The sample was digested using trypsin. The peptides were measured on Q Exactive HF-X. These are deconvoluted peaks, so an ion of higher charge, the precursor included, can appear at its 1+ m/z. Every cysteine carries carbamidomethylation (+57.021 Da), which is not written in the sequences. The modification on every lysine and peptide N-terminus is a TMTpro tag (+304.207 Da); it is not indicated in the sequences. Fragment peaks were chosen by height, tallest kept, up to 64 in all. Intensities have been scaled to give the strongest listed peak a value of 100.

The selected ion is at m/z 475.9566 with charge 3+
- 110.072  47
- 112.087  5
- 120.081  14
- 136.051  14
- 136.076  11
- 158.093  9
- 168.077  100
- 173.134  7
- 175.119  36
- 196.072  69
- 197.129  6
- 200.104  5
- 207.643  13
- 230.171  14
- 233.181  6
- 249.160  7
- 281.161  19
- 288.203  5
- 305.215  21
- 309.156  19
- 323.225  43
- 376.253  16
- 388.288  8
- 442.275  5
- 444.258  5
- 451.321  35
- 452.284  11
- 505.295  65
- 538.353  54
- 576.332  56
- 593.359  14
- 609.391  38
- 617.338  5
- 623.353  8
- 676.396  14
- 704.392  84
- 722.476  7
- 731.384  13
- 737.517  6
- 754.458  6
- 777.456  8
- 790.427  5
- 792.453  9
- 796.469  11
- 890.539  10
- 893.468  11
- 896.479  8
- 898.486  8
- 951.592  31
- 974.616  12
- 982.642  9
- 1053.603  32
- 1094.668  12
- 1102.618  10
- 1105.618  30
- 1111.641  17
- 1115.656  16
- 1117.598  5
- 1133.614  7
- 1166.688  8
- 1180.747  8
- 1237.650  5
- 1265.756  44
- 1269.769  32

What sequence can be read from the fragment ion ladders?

For the precursor at m/z 475.9566 in charge state 3+, the neutral mass is 1424.848 Da.

The y-ion series, read from the C-terminus, with a start of 19.018 (water plus a proton):
y1 451.321: +432.303 = K(+304.21)
y2 538.353: +87.032 = S
y3 609.391: +71.038 = A
y4 722.476: +113.085 = L/I
Difference between MH+ and the last y ion: 703.38 = an unread stretch

b ladder from the N-terminus, baseline proton = 1.007:
b1 376.253: +375.246 = A with the terminal +304.21
b2 505.295: +129.042 = E
b3 576.332: +71.037 = A
b4 704.392: +128.060 = Q

Matched peptide: AEAQIASK. Calculated mass: 1424.848 Da. Telling L from I takes more than these masses.

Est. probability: 99%
Ions assigned: tag ion = 305.215 | b1 = 376.253 | y1 = 451.321 | y6-H2O²⁺ = 452.284 | b2 = 505.295 | y2 = 538.353 | b3 = 576.332 | y3 = 609.391 | a4 = 676.396 | b4 = 704.392 | y4 = 722.476